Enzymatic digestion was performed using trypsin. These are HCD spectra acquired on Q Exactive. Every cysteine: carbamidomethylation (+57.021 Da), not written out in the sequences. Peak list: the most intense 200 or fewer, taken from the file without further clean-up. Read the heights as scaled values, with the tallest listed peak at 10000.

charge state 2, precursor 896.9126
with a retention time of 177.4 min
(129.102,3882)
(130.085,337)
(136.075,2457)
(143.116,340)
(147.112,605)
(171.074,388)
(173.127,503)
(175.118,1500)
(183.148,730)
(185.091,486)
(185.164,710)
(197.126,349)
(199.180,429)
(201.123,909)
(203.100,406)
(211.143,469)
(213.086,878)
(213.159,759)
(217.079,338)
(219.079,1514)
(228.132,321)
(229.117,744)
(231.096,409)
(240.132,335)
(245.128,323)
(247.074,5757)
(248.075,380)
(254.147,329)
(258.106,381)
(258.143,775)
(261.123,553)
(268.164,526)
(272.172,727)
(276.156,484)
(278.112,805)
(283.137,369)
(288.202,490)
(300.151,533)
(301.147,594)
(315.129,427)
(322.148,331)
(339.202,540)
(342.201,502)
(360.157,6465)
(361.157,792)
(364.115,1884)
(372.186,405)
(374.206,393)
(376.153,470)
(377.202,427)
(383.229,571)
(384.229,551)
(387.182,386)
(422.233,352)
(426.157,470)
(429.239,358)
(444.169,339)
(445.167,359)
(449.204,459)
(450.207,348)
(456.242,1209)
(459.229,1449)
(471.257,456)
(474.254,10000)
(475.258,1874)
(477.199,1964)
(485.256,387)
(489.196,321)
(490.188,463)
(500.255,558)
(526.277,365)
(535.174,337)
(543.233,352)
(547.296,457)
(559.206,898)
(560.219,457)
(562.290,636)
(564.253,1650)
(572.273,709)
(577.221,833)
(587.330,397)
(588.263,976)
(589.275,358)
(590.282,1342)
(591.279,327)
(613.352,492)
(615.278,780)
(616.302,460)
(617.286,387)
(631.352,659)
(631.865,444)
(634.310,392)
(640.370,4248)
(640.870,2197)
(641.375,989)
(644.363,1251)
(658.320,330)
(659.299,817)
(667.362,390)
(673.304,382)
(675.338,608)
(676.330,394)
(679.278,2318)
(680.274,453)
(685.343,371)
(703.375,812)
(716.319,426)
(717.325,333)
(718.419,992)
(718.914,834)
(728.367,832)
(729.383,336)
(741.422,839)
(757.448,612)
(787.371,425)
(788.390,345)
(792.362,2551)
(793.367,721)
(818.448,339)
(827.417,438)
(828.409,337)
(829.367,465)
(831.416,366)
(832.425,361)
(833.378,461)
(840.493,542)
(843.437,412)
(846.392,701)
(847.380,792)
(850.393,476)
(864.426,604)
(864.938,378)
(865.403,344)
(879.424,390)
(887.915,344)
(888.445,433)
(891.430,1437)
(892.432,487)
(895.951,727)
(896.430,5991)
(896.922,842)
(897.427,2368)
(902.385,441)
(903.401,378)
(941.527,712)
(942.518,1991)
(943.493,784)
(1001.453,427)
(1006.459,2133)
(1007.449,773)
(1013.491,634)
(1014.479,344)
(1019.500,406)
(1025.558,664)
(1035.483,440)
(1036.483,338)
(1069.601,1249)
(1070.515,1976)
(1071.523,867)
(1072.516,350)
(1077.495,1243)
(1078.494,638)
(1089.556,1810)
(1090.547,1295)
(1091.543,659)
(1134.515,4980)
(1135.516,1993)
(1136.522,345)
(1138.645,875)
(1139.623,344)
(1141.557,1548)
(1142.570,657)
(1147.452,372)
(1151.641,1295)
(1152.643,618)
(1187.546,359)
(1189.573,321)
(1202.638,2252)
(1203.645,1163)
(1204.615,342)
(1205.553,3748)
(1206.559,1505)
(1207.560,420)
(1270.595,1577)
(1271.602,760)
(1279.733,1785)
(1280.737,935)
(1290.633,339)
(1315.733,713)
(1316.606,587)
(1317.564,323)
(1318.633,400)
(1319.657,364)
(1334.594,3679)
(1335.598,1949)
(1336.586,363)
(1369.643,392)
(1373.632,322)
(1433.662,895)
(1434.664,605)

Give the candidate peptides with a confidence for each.
DMLVEAGADVLDNQM(ox)R
Probability: 99%

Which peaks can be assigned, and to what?
360.157 b3, 247.074 b2, 1134.515 y10, 1205.553 y11, 1334.594 y12, 792.362 y6, 679.278 y5, 1006.459 y8, 1135.516 y10 13C, 1070.515 y10-CH4SO, 1335.598 y12 13C, 564.253 y4, 1270.595 y12-CH4SO, 1141.557 y11-CH4SO, 219.079 a2, 1206.559 y11 13C, 175.118 y1, 459.229 b4, 891.430 y7, 1077.495 y9, 588.263 b5, 1433.662 y13, 1071.523 y10-CH4SO 13C, 728.367 y6-CH4SO, 659.299 b6, 361.157 b3 13C, 615.278 y5-CH4SO, 1271.602 y12-CH4SO 13C, 793.367 y6 13C, 1142.570 y11-CH4SO 13C, 1078.494 y9 13C, 1013.491 y9-CH4SO, 1434.664 y13 13C, 500.255 y4-CH4SO, 300.151 internal VEA, 342.201 internal LVE, 892.432 y7 13C, 902.385 b9, 315.129 internal AGAD, 1001.453 b10, 716.319 b7, 1207.560 y11 13C2, 258.106 internal EAG, 248.075 b2 13C, 1187.546 y11-H2O, 1136.522 y10 13C2, 717.325 b7 13C, 1317.564 y12-NH3
Looks chimeric with: SEM(ox)LLLM(ox)GQLGIPTEK [z=2] - 147.112 y1, 217.079 b2, 276.156 y2, 364.115 b3, 377.202 y3, 474.254 y4, 477.199 b4, 590.282 b5, 942.518 y9, 1035.483 b9, 1089.556 y10, 1202.638 y11